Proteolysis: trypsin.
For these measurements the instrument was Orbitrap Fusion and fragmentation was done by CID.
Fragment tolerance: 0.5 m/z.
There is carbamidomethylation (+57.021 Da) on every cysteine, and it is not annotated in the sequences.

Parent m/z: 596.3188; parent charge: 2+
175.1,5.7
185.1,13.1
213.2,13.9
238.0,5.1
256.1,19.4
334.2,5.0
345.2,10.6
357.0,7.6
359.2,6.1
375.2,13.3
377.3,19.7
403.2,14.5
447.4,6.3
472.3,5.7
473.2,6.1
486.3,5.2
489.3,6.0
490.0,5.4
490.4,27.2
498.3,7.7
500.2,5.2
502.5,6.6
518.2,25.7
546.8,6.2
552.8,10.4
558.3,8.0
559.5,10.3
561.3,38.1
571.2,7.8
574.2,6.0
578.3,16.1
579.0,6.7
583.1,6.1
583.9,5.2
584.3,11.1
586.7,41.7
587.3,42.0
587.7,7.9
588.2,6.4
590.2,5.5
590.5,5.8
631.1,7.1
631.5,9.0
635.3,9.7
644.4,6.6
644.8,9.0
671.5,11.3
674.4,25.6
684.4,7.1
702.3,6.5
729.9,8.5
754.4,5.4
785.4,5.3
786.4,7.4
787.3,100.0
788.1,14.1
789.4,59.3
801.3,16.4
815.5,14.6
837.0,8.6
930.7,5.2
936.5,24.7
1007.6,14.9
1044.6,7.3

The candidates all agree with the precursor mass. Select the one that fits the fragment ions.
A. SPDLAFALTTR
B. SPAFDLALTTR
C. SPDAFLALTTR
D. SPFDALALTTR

Answer: B
How many b and y ions does each candidate match? 10 for A, 16 for B, 12 for C and 13 for D.

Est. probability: 99%
Ions assigned: 175.1 [y1], 185.1 [b2], 256.1 [b3], 359.2 [y3-H2O], 375.2 [a4], 377.3 [y3], 403.2 [b4], 472.3 [y4-H2O], 473.2 [y4-NH3], 490.4 [y4], 500.2 [b5-H2O], 518.2 [b5], 552.8 [y10^2], 561.3 [y5], 587.3 [precursor-H2O^2], 674.4 [y6], 684.4 [b7-H2O], 702.3 [b7], 789.4 [y7], 815.5 [b8], 936.5 [y8], 1007.6 [y9]